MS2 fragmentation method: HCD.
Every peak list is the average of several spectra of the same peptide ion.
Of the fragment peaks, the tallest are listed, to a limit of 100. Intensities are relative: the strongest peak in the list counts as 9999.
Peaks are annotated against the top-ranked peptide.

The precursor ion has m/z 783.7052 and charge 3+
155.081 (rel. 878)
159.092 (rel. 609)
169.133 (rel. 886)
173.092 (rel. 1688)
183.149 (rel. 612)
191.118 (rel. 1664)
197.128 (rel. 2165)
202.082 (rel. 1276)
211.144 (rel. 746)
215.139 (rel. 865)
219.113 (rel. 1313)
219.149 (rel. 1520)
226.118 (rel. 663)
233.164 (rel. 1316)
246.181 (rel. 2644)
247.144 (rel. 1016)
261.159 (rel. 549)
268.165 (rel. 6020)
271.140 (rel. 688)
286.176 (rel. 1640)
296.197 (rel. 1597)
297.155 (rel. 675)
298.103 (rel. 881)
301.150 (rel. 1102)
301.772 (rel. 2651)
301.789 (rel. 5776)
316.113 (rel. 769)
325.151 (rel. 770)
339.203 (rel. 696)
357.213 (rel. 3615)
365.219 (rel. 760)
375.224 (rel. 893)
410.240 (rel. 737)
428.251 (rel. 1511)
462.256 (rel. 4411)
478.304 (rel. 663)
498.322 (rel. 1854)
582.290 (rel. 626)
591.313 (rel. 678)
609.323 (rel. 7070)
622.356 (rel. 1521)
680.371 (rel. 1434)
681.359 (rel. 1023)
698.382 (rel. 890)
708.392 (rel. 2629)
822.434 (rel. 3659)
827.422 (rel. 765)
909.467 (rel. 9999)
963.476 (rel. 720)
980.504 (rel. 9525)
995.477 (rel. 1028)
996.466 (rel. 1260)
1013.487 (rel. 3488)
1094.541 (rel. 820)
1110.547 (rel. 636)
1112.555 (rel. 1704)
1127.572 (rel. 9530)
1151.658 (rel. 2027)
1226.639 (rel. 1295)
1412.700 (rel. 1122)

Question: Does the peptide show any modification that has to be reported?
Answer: Yes, it bears phosphorylation on T5.

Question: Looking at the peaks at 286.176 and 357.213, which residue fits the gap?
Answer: The gap comes to 71.037. The residue that fits is alanine (A), residue mass 71.037.

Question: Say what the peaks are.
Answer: y2 = 246.181, y3 = 375.224, y4 = 462.256, y5 = 609.323, y6 = 708.392, y7 = 822.434, y8 = 909.467, y9 = 980.504, y10 = 1127.572, y11 = 1226.639, y13 = 1412.700, b2 = 173.092, b3 = 286.176, b4 = 357.213, y5-H2O = 591.313, y9-NH3 = 963.476, y10-NH3 = 1110.547, b2-H2O = 155.081, b3-H2O = 268.165, b4-H2O = 339.203, int. FA-CO = 191.118, int. TL-H2O = 197.128, int. SN = 202.082, int. TL = 215.139, int. FA = 219.113, int. VF-CO = 219.149, int. VF = 247.144, int. NGV = 271.140, int. EGE-H2O = 298.103, int. SNV = 301.150, int. EGE = 316.113

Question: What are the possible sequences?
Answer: ATLAT(ph)NGVEGEVFASNVFSEVK
Chance of being right: 90%
Other candidates: AT(ph)LATNGVEGEVFASNVFSEVK [5%]
The fragments leave the site open.

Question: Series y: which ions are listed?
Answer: y2, y3, y4, y5, y6, y7, y8, y9, y10, y11 and y13.

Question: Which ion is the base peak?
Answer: The signal at m/z 909.467 is annotated y8: the last 8 residues (SNVFSEVK), charge 1+.

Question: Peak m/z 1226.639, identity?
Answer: Identity of m/z 1226.639: y11 - the last 11 residues (VFASNVFSEVK), charge 1+.